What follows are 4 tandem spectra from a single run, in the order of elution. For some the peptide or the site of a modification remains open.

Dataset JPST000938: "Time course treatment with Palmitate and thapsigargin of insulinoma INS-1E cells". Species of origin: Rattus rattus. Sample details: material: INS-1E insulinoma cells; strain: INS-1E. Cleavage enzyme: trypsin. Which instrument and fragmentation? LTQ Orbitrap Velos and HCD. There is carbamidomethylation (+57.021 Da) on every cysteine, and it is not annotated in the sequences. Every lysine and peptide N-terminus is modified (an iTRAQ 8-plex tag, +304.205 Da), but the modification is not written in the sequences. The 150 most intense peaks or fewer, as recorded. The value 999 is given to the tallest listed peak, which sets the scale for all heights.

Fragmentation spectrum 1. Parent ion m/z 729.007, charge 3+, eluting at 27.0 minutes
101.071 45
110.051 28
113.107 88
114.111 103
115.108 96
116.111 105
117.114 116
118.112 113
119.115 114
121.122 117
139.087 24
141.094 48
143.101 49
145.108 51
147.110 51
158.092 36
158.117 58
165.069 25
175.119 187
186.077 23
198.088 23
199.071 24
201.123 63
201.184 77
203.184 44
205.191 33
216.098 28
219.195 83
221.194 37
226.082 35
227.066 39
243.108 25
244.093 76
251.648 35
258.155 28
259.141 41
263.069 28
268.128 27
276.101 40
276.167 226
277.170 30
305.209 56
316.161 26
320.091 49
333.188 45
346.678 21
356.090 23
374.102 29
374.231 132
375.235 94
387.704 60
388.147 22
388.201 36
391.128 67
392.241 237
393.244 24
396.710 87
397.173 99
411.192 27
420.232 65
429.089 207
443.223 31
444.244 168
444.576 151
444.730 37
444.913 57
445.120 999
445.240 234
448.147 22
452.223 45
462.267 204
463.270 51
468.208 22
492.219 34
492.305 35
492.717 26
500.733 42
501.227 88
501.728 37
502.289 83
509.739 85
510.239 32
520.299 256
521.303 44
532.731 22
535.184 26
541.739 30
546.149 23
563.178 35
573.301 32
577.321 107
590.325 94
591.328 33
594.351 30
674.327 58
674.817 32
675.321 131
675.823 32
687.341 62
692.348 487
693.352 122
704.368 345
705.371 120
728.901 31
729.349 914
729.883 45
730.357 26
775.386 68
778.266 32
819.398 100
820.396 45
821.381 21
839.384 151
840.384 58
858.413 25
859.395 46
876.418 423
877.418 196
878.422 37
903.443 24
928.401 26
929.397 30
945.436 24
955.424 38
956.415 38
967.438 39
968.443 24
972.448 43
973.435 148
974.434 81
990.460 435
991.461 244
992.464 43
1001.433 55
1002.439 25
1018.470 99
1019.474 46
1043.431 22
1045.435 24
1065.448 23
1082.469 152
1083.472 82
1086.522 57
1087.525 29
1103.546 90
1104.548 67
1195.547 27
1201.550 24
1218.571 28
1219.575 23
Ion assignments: [(692.348, "b4"), (990.460, "y9"), (876.418, "y8"), (704.368, "y6"), (520.299, "b2"), (991.461, "y9 isotope"), (392.241, "b1"), (445.240, "y4-NH3"), (276.167, "y2"), (462.267, "y4"), (877.418, "y8 isotope"), (175.119, "y1"), (1082.469, "b7"), (839.384, "b5"), (973.435, "y9-NH3"), (675.321, "b4-NH3"), (693.352, "b4 isotope"), (705.371, "y6 isotope"), (121.122, "reporter"), (117.114, "reporter"), (119.115, "reporter"), (118.112, "reporter"), (577.321, "b3"), (116.111, "reporter"), (114.111, "reporter"), (819.398, "y7"), (1018.470, "b7-CH4SO"), (115.108, "reporter"), (590.325, "y5"), (1103.546, "y10"), (113.107, "reporter"), (502.289, "b2-H2O"), (1083.472, "b7 isotope"), (974.434, "y9-NH3 isotope"), (244.093, "QD internal"), (775.386, "b5-CH4SO"), (1104.548, "y10 isotope"), (391.128, "DM[+15.9949]Q internal"), (201.123, "VT internal"), (687.341, "y6-NH3"), (674.327, "b4-H2O"), (840.384, "b5 isotope"), (1086.522, "y10-NH3"), (305.209, "tag ion"), (463.270, "y4 isotope"), (320.091, "GDM[+15.9949] internal"), (1019.474, "b7-CH4SO isotope"), (859.395, "y8-NH3"), (101.071, "imm Q"), (820.396, "y7 isotope"), (521.303, "b2 isotope"), (972.448, "y9-H2O"), (992.464, "y9 2nd isotope"), (259.141, "y2-NH3"), (276.101, "M[+15.9949]Q internal"), (967.438, "b6"), (878.422, "y8 2nd isotope"), (158.092, "y1-NH3"), (492.305, "a2"), (591.328, "y5 isotope"), (573.301, "y5-NH3"), (277.170, "y2 isotope"), (1087.525, "y10-NH3 isotope"), (263.069, "DM[+15.9949] internal"), (1218.571, "y11"), (216.098, "QS internal"), (258.155, "y2-H2O"), (1195.547, "b8"), (858.413, "y8-H2O"), (243.108, "NQ internal"), (393.244, "b1 isotope"), (1201.550, "y11-NH3"), (968.443, "b6 isotope"), (903.443, "b6-CH4SO"), (1219.575, "y11 isotope"), (1065.448, "b7-NH3"), (198.088, "QS-H2O internal"), (448.147, "QGDM[+15.9949] internal"), (821.381, "b5-H2O")]
ID: SQGDM[+15.9949]QDLNGN[+0.9840]NQSVTR
Conf.: 0.98
Other candidates: n/a

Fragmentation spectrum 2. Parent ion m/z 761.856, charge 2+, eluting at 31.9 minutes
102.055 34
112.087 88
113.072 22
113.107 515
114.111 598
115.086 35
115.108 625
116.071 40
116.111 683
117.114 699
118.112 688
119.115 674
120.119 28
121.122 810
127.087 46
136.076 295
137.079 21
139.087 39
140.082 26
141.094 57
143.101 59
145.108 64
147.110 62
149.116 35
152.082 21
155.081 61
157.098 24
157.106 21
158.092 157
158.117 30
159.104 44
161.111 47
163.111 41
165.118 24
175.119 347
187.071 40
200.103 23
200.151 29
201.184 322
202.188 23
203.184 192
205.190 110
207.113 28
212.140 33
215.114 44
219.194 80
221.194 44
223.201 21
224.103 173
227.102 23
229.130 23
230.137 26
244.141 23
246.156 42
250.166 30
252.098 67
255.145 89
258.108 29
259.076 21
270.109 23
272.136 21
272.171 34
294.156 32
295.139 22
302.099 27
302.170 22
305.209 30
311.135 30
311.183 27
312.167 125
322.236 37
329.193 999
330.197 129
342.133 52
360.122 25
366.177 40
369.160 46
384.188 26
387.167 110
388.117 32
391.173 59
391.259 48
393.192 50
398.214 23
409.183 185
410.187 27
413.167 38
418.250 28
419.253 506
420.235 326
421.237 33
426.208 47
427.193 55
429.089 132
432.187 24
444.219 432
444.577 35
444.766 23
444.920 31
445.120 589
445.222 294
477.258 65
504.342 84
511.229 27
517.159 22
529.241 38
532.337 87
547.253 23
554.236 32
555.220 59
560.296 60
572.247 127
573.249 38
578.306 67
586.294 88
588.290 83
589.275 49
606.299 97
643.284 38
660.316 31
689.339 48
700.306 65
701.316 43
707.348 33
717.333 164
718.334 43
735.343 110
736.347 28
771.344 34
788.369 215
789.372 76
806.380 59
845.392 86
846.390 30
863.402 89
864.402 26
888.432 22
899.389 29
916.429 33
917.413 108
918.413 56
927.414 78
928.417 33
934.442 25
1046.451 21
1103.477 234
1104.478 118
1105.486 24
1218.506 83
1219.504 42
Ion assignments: [(329.193, "y3"), (121.122, "reporter"), (117.114, "reporter"), (118.112, "reporter"), (116.111, "reporter"), (119.115, "reporter"), (115.108, "reporter"), (114.111, "reporter"), (113.107, "reporter"), (175.119, "y1"), (420.235, "b1"), (136.076, "imm Y"), (1103.477, "y11"), (788.369, "y8"), (409.183, "y4-NH3"), (717.333, "y7"), (158.092, "y1-NH3"), (330.197, "y3 isotope"), (572.247, "y5-NH3"), (312.167, "y3-NH3"), (1104.478, "y11 isotope"), (735.343, "b4"), (917.413, "y9"), (606.299, "b3"), (255.145, "y2-NH3"), (863.402, "b6"), (112.087, "imm R-NH3"), (845.392, "b6-H2O"), (588.290, "b3-H2O"), (789.372, "y8 isotope"), (578.306, "a3"), (252.098, "D[-18.0106]GP internal"), (700.306, "y7-NH3"), (477.258, "b2"), (155.081, "GP internal"), (806.380, "b5"), (918.413, "y9 isotope"), (589.275, "y5"), (426.208, "y4"), (127.087, "GP-CO internal"), (718.334, "y7 isotope"), (701.316, "y7-NH3 isotope"), (187.071, "GE internal"), (573.249, "y5-NH3 isotope"), (643.284, "y6-NH3"), (102.055, "imm E"), (771.344, "y8-NH3"), (272.171, "y2"), (421.237, "b1 isotope"), (707.348, "a4"), (916.429, "b7-H2O"), (660.316, "y6"), (846.390, "b6-H2O isotope"), (305.209, "tag ion"), (258.108, "EAG internal"), (899.389, "y9-H2O"), (736.347, "b4 isotope"), (120.119, "reporter"), (410.187, "y4-NH3 isotope"), (311.183, "y3-H2O"), (864.402, "b6 isotope"), (934.442, "b7"), (1105.486, "y11 2nd isotope"), (200.103, "AGA internal"), (137.079, "imm Y isotope"), (157.106, "y1-H2O"), (1046.451, "y10")]
ID: DGEEAGAYD[-18.0106]GPR
Conf.: 0.85
Other candidates: n/a

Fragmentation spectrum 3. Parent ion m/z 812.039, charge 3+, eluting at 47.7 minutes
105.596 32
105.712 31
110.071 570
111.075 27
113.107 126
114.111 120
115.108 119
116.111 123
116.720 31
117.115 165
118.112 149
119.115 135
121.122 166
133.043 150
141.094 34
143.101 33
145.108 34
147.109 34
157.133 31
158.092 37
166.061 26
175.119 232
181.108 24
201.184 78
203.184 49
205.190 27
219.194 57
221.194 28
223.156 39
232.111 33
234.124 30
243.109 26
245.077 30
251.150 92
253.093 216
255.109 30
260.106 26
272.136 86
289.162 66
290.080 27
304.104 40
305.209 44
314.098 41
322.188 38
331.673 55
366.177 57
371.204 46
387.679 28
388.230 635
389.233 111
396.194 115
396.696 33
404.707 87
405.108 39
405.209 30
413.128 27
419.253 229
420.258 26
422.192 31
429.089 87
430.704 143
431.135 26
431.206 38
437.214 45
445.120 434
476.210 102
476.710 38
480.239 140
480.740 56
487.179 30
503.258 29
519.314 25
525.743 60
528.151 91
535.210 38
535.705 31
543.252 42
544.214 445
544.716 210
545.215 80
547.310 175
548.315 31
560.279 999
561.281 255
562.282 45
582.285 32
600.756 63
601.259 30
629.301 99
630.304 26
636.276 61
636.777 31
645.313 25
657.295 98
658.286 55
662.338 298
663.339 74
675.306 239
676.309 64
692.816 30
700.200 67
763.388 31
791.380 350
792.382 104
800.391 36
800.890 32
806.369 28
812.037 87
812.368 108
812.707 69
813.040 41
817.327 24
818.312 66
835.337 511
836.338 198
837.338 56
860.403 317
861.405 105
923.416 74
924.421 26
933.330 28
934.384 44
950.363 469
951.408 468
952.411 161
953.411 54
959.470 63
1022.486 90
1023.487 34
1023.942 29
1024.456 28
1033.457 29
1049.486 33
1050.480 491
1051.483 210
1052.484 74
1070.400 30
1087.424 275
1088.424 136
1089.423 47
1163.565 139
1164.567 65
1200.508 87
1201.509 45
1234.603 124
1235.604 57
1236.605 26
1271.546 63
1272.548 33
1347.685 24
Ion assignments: [(560.279, "y5"), (388.230, "y3"), (110.071, "imm H"), (835.337, "y7"), (1050.480, "b6"), (950.363, "y8"), (951.408, "b5"), (544.214, "y9++"), (791.380, "b4"), (662.338, "b3"), (1087.424, "y9"), (561.281, "y5 isotope"), (675.306, "y6"), (175.119, "y1"), (419.253, "b1"), (253.093, "HD internal"), (1051.483, "b6 isotope"), (544.716, "y9++ isotope"), (836.338, "y7 isotope"), (547.310, "b2"), (121.122, "reporter"), (117.115, "reporter"), (952.411, "b5 isotope"), (133.043, "imm C(cam)"), (118.112, "reporter"), (1163.565, "b7"), (1088.424, "y9 isotope"), (119.115, "reporter"), (113.107, "reporter"), (1234.603, "b8"), (116.111, "reporter"), (114.111, "reporter"), (115.108, "reporter"), (389.233, "y3 isotope"), (812.368, "precursor+++ isotope"), (792.382, "b4 isotope"), (657.295, "y6-H2O"), (251.150, "LH internal"), (528.151, "HDCN[+0.9840] internal"), (1022.486, "a6"), (812.037, "precursor+++"), (1200.508, "y10"), (272.136, "y2-NH3"), (545.215, "y9++ 2nd isotope"), (1052.484, "b6 2nd isotope"), (663.339, "b3 isotope"), (923.416, "a5"), (812.707, "precursor+++ 2nd isotope"), (289.162, "y2"), (818.312, "y7-NH3"), (1164.567, "b7 isotope"), (676.309, "y6 isotope"), (1271.546, "y11"), (600.756, "y10++"), (636.276, "y11++"), (1235.604, "b8 isotope"), (366.177, "LHD internal"), (837.338, "y7 2nd isotope"), (953.411, "b5 2nd isotope"), (1089.423, "y9 2nd isotope"), (371.204, "y3-NH3"), (1201.509, "y10 isotope"), (562.282, "y5 2nd isotope"), (437.214, "ALHD internal"), (305.209, "tag ion"), (934.384, "b5-NH3"), (543.252, "y5-NH3"), (813.040, "precursor+++ 3rd isotope"), (405.108, "DEC internal"), (223.156, "LH-CO internal"), (535.210, "y9-H2O++"), (322.188, "ALH internal"), (158.092, "y1-NH3"), (800.391, "b11++"), (1023.487, "a6 isotope"), (1272.548, "y11 isotope"), (232.111, "CV-CO internal"), (800.890, "b11++ isotope"), (548.315, "b2 isotope"), (763.388, "a4"), (535.705, "y9-H2O++ isotope"), (636.777, "y11++ isotope"), (1070.400, "y9-NH3"), (245.077, "DE internal"), (692.816, "y12++"), (601.259, "y10++ isotope"), (1023.942, "b15++"), (503.258, "y4"), (1033.457, "b6-NH3"), (933.330, "y8-NH3"), (1024.456, "b15++ isotope"), (806.369, "precursor-NH3+++"), (111.075, "imm H isotope"), (413.128, "HDC internal"), (290.080, "EC internal"), (924.421, "a5 isotope"), (420.258, "b1 isotope"), (1236.605, "b8 2nd isotope"), (260.106, "CV internal"), (645.313, "b3-NH3"), (519.314, "a2"), (1347.685, "b9"), (817.327, "y7-H2O")]
ID: NQDECVIALHDCN[+0.9840]GDVNR
Conf.: 0.99
Other candidates: n/a

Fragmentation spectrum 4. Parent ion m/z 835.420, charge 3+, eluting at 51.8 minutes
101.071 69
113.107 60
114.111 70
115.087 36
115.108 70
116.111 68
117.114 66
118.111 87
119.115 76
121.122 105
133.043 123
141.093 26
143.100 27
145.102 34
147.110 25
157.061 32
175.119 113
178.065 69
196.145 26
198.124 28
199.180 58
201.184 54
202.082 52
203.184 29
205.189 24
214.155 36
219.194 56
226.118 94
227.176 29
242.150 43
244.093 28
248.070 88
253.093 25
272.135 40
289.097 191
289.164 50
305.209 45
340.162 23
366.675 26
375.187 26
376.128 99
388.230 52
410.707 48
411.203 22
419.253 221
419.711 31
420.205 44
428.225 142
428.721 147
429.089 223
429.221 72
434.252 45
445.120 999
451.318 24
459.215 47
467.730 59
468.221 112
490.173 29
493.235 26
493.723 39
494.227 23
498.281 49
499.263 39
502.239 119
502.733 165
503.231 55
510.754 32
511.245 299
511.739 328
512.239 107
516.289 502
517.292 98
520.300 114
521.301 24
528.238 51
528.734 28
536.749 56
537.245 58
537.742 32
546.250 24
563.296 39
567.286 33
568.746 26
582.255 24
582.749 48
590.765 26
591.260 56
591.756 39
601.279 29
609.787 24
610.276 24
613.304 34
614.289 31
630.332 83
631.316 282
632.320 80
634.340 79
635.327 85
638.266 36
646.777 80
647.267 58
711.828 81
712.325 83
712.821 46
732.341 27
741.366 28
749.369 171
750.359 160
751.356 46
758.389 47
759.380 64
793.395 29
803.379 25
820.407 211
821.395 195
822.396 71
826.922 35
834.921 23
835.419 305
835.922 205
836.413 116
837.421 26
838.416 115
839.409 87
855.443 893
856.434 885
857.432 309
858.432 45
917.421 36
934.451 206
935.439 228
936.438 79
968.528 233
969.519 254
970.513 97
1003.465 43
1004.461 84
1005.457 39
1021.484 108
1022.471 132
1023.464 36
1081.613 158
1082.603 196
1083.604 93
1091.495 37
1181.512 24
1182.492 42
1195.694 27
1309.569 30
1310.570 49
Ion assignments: [(856.434, "y7"), (516.289, "y4"), (857.432, "y7 isotope"), (835.419, "precursor+++"), (631.316, "y5"), (969.519, "y8"), (935.439, "b6 isotope"), (419.253, "b1"), (820.407, "b5"), (934.451, "b6"), (1082.603, "y9"), (749.369, "b4"), (428.721, "y7++"), (1022.471, "b7 isotope"), (133.043, "imm C(cam)"), (520.300, "b2"), (175.119, "y1"), (1021.484, "b7"), (121.122, "reporter"), (376.128, "SCQ internal"), (517.292, "y4 isotope"), (970.513, "y8 isotope"), (1083.604, "y9 isotope"), (118.111, "reporter"), (1004.461, "b7-NH3"), (632.320, "y5 isotope"), (936.438, "b6 2nd isotope"), (634.340, "b3"), (119.115, "reporter"), (429.221, "y7++ isotope"), (114.111, "reporter"), (115.108, "reporter"), (101.071, "imm Q"), (116.111, "reporter"), (117.114, "reporter"), (759.380, "y6"), (113.107, "reporter"), (388.230, "y3"), (289.164, "y2"), (498.281, "y4-H2O"), (858.432, "y7 2nd isotope"), (305.209, "tag ion"), (420.205, "y7-NH3++"), (1003.465, "b7-H2O"), (272.135, "y2-NH3"), (499.263, "y4-NH3"), (1005.457, "b7-NH3 isotope"), (1023.464, "b7 2nd isotope"), (917.421, "b6-NH3"), (614.289, "y5-NH3"), (1309.569, "b9"), (490.173, "NSCQ internal"), (732.341, "b4-NH3"), (1195.694, "y10"), (803.379, "b5-NH3"), (1181.512, "b8"), (521.301, "b2 isotope")]
ID: NTNDANSCQIIIPQN[+0.9840]QVNR
Conf.: 0.75
Other candidates: NTNDAN[+0.9840]SCQIIIPQNQVNR, 0.10